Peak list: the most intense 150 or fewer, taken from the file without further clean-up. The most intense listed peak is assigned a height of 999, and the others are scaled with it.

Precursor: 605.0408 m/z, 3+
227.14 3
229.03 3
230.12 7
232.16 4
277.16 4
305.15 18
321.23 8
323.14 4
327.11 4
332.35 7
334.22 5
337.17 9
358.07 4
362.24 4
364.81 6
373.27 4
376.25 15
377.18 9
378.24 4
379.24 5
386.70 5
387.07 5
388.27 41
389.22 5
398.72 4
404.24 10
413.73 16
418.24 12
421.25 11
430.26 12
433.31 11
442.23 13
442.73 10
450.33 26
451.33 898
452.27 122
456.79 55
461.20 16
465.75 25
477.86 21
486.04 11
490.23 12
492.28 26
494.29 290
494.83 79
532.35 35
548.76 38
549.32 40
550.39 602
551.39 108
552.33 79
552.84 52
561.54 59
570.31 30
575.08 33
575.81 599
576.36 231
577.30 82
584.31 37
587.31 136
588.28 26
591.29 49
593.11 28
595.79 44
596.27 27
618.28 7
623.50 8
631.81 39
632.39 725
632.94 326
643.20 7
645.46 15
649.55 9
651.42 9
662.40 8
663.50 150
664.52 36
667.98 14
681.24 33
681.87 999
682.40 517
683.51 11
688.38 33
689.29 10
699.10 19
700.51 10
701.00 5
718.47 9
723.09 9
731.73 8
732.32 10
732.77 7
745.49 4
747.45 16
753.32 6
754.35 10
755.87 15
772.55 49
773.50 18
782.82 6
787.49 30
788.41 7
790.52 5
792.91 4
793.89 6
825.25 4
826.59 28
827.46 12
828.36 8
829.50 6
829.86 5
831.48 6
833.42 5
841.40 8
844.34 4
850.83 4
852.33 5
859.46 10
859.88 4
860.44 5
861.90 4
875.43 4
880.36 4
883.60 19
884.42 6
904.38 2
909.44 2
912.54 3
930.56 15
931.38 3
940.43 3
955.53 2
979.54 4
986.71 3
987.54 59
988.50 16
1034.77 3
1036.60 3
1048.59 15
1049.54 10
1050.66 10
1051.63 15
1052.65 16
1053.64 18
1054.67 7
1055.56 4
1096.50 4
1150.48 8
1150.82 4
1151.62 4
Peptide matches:
  [TMTpro]-ASLPVSAGYLVK[TMTpro], 99%
Calculated mass: 1812.1006 Da
Matched intensity: 66%
Cleavages seen: 8 of 11
Organism: Streptomyces formicae
Measured neutral mass: 1812.101 Da
Residues the ladder does not order: A1-L3, P4-V5
Peak labels:
ion	m/z
b11(2+)	681.87
y1	451.33
b10(2+)	632.39
y2	550.39
b9(2+)	575.81
b8(2+)	494.29
b3	576.36
y3	663.50
y1 13C	452.27
y2 13C	551.39
b3 13C	577.30
b8	987.54
b7-H2O(2+)	456.79
b5	772.55
y3 13C	664.52
y2-H2O	532.35
y4	826.59
b7(2+)	465.75
y6(2+)	477.86
b5 13C	773.50
b8 13C	988.50
y4 13C	827.46

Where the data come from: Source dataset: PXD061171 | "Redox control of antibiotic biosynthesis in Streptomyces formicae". This one is from Streptomyces formicae. Conditions of this sample: material: whole-cell biomass; medium: SFM agar; time: 5 days growth. The proteins had been digested by trypsin. These are CID spectra acquired on Orbitrap Eclipse. Fragment tolerance: 0.5 m/z.